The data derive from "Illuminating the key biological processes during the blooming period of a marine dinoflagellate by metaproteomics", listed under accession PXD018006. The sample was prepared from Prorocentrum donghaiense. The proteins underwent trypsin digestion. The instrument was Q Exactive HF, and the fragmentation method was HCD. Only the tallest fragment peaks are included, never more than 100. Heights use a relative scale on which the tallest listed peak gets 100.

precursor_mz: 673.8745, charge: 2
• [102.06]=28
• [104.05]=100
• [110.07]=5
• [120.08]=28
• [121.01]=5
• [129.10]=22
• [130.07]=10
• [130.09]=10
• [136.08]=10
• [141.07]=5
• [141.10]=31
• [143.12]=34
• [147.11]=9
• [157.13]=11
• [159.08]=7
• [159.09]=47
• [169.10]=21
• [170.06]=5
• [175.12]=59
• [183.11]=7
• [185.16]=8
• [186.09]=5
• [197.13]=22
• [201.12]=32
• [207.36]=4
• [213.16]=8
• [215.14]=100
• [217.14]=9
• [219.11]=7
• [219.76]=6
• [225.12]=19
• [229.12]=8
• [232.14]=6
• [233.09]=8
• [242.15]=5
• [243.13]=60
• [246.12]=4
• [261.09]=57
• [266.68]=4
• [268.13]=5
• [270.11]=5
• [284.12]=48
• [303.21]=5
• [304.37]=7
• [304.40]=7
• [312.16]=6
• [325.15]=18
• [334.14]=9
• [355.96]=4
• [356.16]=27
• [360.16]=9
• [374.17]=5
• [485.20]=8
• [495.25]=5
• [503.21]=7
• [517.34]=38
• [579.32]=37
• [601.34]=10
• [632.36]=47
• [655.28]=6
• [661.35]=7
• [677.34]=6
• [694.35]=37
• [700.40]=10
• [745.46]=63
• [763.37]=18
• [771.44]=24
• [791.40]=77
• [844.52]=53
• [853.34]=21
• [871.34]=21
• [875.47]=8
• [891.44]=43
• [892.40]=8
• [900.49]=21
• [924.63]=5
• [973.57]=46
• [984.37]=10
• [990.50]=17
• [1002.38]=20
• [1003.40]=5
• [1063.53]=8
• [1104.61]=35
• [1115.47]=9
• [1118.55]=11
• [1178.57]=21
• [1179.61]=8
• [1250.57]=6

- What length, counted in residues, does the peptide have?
  Length: 11 residues.

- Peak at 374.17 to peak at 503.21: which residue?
  Gap of 129.04 observed, consistent with residue mass 129.04 for glutamate (E).

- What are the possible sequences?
  ELMEVIDTLKR
Probability: 90%

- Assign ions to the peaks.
  102.06: a1
104.05: imm(M)
175.12: y1
215.14: a2
225.12: b2-H2O
243.13: b2
303.21: y2
356.16: b3-H2O
360.16: int. MEV
374.17: b3
485.20: b4-H2O
503.21: b4
517.34: y4
632.36: y5
745.46: y6
844.52: y7
973.57: y8
1104.61: y9

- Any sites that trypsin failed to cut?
  The missed-cleavage count is 1, with no cut after K10.

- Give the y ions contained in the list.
  y1, y2, y4, y5, y6, y7, y8 and y9.

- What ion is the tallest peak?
  The m/z 104.05 peak is imm(M), meaning the immonium ion of methionine.

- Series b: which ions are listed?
  b2, b3 and b4.